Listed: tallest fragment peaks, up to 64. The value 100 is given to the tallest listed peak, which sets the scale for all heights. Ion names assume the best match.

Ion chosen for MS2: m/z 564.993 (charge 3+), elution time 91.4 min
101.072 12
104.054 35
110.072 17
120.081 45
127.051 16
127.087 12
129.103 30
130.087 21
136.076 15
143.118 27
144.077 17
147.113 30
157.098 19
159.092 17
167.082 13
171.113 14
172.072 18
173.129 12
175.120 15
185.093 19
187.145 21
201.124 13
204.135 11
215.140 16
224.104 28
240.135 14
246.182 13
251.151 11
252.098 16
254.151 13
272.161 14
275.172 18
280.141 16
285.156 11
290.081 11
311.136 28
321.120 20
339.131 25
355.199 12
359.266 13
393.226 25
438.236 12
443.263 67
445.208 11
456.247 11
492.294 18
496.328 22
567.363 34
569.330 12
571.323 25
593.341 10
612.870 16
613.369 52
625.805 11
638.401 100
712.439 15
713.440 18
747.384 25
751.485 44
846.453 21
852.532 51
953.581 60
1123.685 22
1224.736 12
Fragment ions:
147.113,y1 +K
246.182,y2 +V
359.266,y3 +L
496.328,y4 +H
567.363,y5 +A
638.401,y6 +A
751.485,y7 +I
852.532,y8 +T
953.581,y9 +T
1123.685,y11 +GL
1224.736,y12 +T
612.870,y12^2+
172.072,b2 +NG
129.103,y1-18
130.087,y1-17
252.098,b3-17
339.131,b4-17
144.077,a2
254.151,internal-LTG-18
272.161,internal-LTG
280.141,internal-AAH
355.199,internal-GPSL
393.226,internal-IAAH
456.247,internal-PSLTG
569.330,internal-PSLTGL
110.072,Imm-H
Interpretation: NGPSLTGLTTIAAHLVK
Confidence in the match: 0.99
Other candidates: nothing close
Formula: C75H129N21O23 | Calculated monoisotopic mass: 1691.9570 Da | Explained intensity: 47% | Backbone bonds with an ion: 12 of 16 | Neutral mass: 1691.957 Da

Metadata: Biological source: Homo sapiens. Conditions of this sample: material: bladder tissue; method: LC-MS/MS, Q Exactive HF. Fragmentation = HCD.